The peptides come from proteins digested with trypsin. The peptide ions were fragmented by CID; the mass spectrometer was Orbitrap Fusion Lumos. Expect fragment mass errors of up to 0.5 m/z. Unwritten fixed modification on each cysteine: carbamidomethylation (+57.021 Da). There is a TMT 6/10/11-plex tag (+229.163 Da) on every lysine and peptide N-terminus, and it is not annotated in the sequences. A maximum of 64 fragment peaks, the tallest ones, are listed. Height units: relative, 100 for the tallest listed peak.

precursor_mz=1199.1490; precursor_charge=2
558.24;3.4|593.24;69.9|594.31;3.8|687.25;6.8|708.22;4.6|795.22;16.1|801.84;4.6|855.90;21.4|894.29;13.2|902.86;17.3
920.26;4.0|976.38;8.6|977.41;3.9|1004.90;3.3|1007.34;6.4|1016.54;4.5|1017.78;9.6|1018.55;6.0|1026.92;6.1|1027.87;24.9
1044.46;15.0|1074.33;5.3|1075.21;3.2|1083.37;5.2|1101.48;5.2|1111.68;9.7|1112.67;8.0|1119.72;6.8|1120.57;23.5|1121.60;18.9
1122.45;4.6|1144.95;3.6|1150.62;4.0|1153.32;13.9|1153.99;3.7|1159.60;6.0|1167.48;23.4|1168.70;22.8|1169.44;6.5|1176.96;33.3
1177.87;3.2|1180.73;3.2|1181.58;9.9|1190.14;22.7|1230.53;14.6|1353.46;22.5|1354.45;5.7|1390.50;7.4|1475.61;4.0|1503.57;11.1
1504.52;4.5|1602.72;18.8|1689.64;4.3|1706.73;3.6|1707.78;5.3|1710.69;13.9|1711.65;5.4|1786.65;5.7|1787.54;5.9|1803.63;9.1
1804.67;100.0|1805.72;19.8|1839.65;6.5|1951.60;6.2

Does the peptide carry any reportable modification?
Nope.

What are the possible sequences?
ITNEKGECIVSDFTIGR (prob. 99%)

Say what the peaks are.
b3 at 558.24; y5 at 593.24; y5 isotope at 594.31; b4 at 687.25; y6 at 708.22; y7 at 795.22; y13++ at 855.90; y8 at 894.29; b12++ at 902.86; y14++ at 920.26; b13++ at 976.38; y9 at 1007.34; a5 at 1016.54; b14++ at 1026.92; y16++ at 1027.87; b5 at 1044.46; b6 at 1101.48; y10 at 1167.48; precursor-H2O++ at 1190.14; b7 at 1230.53; y12 at 1353.46; y12 isotope at 1354.45; b8 at 1390.50; a9 at 1475.61; b9 at 1503.57; b9 isotope at 1504.52; b10 at 1602.72; b11 at 1689.64; y13 at 1710.69; y13 isotope at 1711.65; b12 at 1804.67; b12 isotope at 1805.72; y14 at 1839.65

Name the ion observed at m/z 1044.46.
m/z 1044.46, ion b5, the first 5 residues (ITNEK), charge 1+.